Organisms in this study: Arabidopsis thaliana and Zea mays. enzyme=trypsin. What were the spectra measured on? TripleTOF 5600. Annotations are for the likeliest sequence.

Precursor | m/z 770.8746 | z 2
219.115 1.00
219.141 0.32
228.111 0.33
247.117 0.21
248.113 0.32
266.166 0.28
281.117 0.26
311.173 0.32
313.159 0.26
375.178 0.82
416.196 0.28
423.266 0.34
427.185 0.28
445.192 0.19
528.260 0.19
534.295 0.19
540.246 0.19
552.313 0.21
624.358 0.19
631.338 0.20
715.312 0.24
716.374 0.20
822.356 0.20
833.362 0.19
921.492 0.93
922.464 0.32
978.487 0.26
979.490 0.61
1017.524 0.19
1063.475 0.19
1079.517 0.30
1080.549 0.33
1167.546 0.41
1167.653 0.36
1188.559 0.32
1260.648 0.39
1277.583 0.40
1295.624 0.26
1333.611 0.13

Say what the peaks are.
423.266 → y3 +YLK
552.313 → y4 +E
921.492 → y8
978.487 → y9 +G
247.117 → b2 +M[Oxidation]V
375.178 → b3 +Q
534.295 → y4-H2O
311.173 → b3-CH4SO
445.192 → b4-NH3
219.115 → a2

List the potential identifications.
M[Oxidation]VQSTGPSNAEYLK (high)